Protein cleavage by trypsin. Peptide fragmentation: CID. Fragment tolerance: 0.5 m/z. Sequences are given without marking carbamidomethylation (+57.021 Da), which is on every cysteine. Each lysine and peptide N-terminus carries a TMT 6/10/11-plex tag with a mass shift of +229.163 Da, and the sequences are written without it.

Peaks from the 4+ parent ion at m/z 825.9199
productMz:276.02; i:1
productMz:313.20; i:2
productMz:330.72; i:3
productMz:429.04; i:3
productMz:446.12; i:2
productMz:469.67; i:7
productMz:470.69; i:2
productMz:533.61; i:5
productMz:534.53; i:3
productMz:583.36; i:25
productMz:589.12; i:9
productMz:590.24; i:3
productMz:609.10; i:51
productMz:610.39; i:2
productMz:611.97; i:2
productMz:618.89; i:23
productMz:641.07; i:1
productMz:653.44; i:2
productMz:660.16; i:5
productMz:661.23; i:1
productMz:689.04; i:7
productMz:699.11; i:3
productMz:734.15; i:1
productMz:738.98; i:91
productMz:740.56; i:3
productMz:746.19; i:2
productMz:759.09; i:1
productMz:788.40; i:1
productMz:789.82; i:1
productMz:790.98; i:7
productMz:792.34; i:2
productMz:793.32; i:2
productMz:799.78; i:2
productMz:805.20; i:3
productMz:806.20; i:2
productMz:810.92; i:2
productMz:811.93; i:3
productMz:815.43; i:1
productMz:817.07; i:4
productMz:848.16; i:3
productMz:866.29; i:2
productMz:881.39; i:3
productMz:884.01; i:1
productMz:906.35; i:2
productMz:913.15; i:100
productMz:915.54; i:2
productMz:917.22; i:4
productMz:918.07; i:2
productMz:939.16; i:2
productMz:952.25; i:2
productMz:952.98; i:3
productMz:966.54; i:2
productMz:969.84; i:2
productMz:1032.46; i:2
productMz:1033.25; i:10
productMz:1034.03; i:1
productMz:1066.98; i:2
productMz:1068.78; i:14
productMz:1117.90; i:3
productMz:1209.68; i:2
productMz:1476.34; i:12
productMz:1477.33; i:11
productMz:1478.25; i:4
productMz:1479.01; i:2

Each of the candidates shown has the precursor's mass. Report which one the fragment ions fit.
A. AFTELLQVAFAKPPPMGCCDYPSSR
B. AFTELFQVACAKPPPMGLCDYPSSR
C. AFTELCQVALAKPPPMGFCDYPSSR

AFTELFQVACAKPPPMGLCDYPSSR, labeled B.

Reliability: 99%
Annotation:
y4 446.12
y5 609.10
y13 1476.34
y13 2+ 738.98
y14 2+ 917.22
y14 3+ 611.97
y16 2+ 1033.25
y16 3+ 689.04
y17 2+ 1068.78
y18 2+ 1117.90
b8 2+ 583.36
b9 2+ 618.89
b12 2+ 913.15
y4-NH3 429.04
b4-H2O 660.16
b4-H2O isotope 661.23
y13 isotope 1477.33